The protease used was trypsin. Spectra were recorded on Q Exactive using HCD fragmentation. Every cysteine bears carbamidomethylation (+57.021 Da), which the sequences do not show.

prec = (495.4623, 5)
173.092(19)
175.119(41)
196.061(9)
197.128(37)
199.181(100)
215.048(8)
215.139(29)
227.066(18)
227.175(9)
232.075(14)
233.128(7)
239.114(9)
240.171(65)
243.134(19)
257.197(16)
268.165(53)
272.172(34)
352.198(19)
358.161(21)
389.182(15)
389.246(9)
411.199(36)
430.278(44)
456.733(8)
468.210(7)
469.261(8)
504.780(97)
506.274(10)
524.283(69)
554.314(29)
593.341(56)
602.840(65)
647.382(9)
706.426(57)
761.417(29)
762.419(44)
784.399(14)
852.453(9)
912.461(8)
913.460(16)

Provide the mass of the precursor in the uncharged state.
The value is 2472.275 Da, the product of (m/z − 1.00728) and 5.

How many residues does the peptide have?
It has 21 residues.

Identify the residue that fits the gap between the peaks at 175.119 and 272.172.
The interval measures 97.053 and matches proline (P), residue mass 97.053.

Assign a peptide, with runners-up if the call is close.
ATTHIPYQLEDPVACLHVRPR
How sure: 99%

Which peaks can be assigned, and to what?
b2 173.092; y1 175.119; internal PVA 268.165; y2 272.172; internal THI 352.198; internal LED 358.161; internal PYQ 389.182; y6^2 389.246; b4 411.199; b8^2 456.733; y7^2 469.261; y8^2 504.780; b5-18 506.274; b5 524.283; y9^2 554.314; y10^2 602.840; b7 784.399; b8 912.461

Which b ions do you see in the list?
b2, b4, b5, b7 and b8.